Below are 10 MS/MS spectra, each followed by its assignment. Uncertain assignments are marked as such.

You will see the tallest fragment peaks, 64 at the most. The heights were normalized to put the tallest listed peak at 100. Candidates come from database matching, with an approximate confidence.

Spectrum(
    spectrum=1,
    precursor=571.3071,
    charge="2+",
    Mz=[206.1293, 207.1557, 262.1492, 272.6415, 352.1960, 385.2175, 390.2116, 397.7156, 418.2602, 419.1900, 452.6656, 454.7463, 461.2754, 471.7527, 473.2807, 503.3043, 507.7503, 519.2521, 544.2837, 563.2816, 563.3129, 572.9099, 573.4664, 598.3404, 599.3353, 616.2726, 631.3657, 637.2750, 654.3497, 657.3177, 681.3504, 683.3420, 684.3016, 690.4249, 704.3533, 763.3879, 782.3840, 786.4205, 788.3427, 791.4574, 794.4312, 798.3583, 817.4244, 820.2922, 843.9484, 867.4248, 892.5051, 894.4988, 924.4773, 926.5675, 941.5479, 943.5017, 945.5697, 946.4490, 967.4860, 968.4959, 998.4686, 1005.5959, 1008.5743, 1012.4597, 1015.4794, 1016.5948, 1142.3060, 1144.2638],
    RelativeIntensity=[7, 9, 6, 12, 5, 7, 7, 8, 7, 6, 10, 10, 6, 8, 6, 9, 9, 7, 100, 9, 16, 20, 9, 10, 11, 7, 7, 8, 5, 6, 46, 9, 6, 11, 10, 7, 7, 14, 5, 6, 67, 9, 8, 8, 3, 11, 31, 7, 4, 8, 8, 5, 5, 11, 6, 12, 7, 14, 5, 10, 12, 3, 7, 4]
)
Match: K(+72.02)FLHPGSQR, probability 0.90
Peak assignments: 390.2116: y3+; 544.2837: y5+; 272.6415: y5++; 681.3504: y6+; 794.4312: y7+; 397.7156: y7++; 461.2754: b3+; 598.3404: b4+; 967.4860: b8+; 924.4773: y8-NH3+

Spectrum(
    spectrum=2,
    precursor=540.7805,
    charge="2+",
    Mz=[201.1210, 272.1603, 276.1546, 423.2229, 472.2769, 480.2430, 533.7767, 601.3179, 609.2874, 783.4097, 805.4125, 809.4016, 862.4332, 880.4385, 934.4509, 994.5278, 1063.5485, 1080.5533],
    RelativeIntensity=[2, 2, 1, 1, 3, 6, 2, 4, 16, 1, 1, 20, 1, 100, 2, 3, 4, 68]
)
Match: SIAK(+72.02)EGFEK, probability 0.75; something else, probability 0.25
Peak assignments: 276.1546: y2+; 423.2229: y3+; 480.2430: y4+; 609.2874: y5+; 809.4016: y6+; 880.4385: y7+; 201.1210: b2+; 272.1603: b3+; 472.2769: b4+; 601.3179: b5+; 805.4125: b7+; 934.4509: b8+; 862.4332: y7-H2O+; 1080.5533: precursor+

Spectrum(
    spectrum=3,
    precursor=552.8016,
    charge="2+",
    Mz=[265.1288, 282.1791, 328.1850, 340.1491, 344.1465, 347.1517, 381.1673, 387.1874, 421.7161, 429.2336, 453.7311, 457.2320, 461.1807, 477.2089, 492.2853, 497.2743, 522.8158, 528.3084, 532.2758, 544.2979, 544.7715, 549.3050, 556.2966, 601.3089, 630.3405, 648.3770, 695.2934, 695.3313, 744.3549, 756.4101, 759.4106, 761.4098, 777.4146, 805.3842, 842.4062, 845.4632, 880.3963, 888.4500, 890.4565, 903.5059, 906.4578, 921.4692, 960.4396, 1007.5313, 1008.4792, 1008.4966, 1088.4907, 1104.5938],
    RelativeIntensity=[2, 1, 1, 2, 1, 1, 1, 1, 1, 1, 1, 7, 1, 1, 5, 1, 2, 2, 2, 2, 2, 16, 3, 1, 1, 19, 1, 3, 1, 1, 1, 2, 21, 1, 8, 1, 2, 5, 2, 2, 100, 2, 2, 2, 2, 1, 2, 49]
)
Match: VVEEVGK(+86.04)MK, probability 0.75; VVEEVGKMK(+86.04), probability 0.10
Same sequence; the site is what is uncertain.
From protein: Cytosolic 10-formyltetrahydrofolate dehydrogenase (Aldh1l1, Q8R0Y6)
Peak assignments, taking the likeliest candidate: 492.2853: y3+; 549.3050: y4+; 648.3770: y5+; 777.4146: y6+; 906.4578: y7+; 453.7311: y7++; 328.1850: b3+; 457.2320: b4+; 556.2966: b5+; 532.2758: y4-NH3+; 759.4106: y6-H2O+; 888.4500: y7-H2O+; 429.2336: a4+; 1104.5938: precursor+

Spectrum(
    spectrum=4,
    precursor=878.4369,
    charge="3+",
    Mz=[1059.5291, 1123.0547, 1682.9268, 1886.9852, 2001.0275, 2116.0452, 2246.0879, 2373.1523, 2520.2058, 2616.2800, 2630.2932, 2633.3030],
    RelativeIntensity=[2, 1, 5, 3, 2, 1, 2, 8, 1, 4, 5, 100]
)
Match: LFQEDNGM(+15.99)PVHLK(+86.04)GGASDALLYR, probability 0.30; something else, probability 0.70
Peak assignments: 1682.9268: y15+; 1886.9852: y17+; 2001.0275: y18+; 2116.0452: y19+; 1123.0547: y20++; 2373.1523: y21+; 2520.2058: y22+; 2633.3030: precursor+

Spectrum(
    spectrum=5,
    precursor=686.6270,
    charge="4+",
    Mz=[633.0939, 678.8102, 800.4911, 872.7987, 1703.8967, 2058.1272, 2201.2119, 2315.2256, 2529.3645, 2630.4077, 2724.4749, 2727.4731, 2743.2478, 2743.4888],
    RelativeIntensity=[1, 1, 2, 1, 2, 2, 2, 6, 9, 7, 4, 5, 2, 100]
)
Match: LTK(+86.04)DGNVLLHEMQIQHPTASLIAK, probability 0.20; LTK(+86.04)DGNVLLHEMQIQHPTASIIAK, probability 0.20; something else, probability 0.60
The I/L forms fit the peaks equally well.
Peak assignments, taking the likeliest candidate: 800.4911: y8+; 1703.8967: y15+; 2315.2256: y21+; 2529.3645: y22+; 633.0939: y22++++; 2630.4077: y23+; 2743.4888: precursor+

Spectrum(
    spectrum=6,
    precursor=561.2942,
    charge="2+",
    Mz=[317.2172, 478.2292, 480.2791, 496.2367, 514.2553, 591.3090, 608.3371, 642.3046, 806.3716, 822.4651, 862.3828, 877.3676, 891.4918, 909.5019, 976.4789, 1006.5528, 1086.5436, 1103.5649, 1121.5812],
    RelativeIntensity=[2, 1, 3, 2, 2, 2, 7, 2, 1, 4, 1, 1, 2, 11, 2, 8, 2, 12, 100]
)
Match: DPSK(+86.04)QYGLK, probability 0.90
From protein: Proliferation-associated protein 2G4 (Pa2g4, P50580)
Peak assignments: 317.2172: y3+; 480.2791: y4+; 608.3371: y5+; 822.4651: y6+; 909.5019: y7+; 1006.5528: y8+; 514.2553: b4+; 642.3046: b5+; 862.3828: b7+; 591.3090: y5-NH3+; 891.4918: y7-H2O+; 496.2367: b4-H2O+; 1121.5812: precursor+

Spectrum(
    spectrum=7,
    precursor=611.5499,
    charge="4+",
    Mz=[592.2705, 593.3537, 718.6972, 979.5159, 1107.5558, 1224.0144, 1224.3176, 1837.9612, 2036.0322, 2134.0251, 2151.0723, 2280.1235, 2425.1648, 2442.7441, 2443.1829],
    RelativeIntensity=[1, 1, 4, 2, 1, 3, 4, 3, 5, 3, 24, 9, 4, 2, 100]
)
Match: YEDIKSK(+86.04)EEQELHDIHSTR, probability 0.15; YEDIK(+86.04)SKEEQELHDIHSTR, probability 0.15; something else, probability 0.70
Same sequence; the site is what is uncertain.
Peak assignments, taking the likeliest candidate: 1107.5558: y9+; 2036.0322: y16+; 2151.0723: y17+; 2280.1235: y18+; 2134.0251: y17-NH3+; 2443.1829: precursor+

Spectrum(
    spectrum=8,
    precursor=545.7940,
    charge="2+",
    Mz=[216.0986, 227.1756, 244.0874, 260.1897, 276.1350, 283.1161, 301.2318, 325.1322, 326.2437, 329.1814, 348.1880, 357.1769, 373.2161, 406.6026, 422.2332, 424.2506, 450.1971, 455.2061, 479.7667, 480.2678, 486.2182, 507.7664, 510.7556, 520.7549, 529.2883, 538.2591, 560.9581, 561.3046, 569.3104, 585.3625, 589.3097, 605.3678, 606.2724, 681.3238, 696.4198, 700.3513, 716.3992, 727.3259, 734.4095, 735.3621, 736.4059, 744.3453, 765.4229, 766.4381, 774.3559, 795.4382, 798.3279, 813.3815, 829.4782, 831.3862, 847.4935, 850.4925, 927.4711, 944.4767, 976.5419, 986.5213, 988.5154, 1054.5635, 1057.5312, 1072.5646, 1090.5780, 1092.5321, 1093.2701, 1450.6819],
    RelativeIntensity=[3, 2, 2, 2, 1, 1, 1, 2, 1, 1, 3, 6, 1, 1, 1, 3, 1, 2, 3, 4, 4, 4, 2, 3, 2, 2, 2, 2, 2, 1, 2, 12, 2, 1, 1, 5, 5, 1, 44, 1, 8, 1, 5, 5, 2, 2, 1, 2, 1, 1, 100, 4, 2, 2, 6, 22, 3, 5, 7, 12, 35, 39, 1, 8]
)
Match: NELEK(+86.04)MLK, probability 0.90
Peak assignments: 605.3678: y4+; 734.4095: y5+; 847.4935: y6+; 424.2506: y6++; 976.5419: y7+; 357.1769: b3+; 486.2182: b4+; 700.3513: b5+; 831.3862: b6+; 944.4767: b7+; 716.3992: y5-H2O+; 829.4782: y6-H2O+; 479.7667: y7-H2O++; 813.3815: b6-H2O+; 216.0986: a2+; 329.1814: a3+; 1090.5780: precursor+

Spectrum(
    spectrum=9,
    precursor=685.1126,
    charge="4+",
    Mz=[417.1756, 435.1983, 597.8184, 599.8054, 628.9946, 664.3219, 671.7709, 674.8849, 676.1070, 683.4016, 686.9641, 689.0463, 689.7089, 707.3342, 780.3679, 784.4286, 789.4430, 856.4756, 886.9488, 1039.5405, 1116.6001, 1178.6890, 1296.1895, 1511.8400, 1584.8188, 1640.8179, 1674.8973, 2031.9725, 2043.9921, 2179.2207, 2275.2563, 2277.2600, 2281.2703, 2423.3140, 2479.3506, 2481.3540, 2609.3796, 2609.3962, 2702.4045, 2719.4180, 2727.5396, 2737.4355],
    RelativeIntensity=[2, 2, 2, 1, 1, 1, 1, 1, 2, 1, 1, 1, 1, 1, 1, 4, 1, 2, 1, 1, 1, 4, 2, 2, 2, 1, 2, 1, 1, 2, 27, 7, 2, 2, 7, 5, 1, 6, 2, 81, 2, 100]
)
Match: EEGFPIRPHYFWPLLAGHQK(+86.04)TK, probability 0.35; something else, probability 0.65
Peak assignments: 784.4286: y6+; 1178.6890: y10+; 1511.8400: y12+; 1674.8973: y13+; 689.0463: y16+++; 2275.2563: y18+; 2479.3506: y20+; 780.3679: b12++; 1296.1895: y21-NH3++; 2737.4355: precursor+

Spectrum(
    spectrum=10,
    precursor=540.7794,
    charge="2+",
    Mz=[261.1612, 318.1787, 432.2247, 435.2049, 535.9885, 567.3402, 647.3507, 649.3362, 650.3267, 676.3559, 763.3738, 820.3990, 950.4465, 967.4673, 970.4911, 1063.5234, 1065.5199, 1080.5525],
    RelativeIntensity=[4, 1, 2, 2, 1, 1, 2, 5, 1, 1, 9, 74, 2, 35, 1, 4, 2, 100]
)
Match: IFGNK(+86.04)EMR, probability 0.90
From protein: ADP-ribosylation factor 6 (Arf6, P62331)
Peak assignments: 435.2049: y3+; 649.3362: y4+; 763.3738: y5+; 820.3990: y6+; 967.4673: y7+; 261.1612: b2+; 318.1787: b3+; 432.2247: b4+; 950.4465: y7-NH3+; 1080.5525: precursor+

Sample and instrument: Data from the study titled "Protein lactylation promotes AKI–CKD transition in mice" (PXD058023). Source organism: Mus musculus. Peptides were generated by digestion with trypsin. Analysis was carried out on timsTOF Pro. Fragments with a clear isotope pattern were recalculated as singly charged ions.